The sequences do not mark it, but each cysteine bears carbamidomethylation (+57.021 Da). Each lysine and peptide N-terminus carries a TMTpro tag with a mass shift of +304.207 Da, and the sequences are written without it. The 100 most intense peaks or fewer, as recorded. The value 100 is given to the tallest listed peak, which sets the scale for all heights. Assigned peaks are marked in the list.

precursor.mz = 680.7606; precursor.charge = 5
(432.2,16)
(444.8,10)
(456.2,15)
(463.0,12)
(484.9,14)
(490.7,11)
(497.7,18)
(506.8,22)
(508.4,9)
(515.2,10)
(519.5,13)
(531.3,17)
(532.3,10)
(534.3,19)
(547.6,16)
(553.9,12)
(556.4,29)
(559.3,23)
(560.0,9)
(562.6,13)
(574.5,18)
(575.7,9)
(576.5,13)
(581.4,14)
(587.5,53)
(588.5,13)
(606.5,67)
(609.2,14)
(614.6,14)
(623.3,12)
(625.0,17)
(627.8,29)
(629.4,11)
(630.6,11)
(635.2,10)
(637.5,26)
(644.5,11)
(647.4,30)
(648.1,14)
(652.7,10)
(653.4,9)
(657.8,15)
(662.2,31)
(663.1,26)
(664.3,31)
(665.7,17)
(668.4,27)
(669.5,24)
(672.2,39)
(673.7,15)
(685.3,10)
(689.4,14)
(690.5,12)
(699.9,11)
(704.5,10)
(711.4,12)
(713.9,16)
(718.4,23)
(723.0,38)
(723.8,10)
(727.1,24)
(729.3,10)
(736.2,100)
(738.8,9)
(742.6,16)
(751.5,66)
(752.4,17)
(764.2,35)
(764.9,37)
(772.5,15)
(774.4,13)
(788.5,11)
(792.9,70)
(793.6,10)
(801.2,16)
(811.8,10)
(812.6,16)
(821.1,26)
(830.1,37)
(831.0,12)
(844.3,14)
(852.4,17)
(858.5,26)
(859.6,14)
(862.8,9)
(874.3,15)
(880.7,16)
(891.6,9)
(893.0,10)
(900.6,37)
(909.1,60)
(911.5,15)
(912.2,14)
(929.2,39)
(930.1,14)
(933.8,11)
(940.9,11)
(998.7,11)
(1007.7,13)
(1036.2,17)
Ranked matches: unidentified
Observed mass: 3398.767 Da

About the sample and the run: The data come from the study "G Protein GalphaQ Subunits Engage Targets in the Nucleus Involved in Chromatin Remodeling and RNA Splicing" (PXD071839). In terms of species, the sample is from Homo sapiens. Sample details: strain: HEK293A; material: cells; extract: streptavidin pulldown of biotinylated proteins; multiplexed conditions: Galphaq(Q209L)-TurboID, Galphaq(wild type)-TurboID, TurboID-CaaX control. The proteins underwent trypsin digestion. Precursors were fragmented using CID; instrument: Orbitrap Fusion. Expect fragment mass errors of up to 0.5 m/z.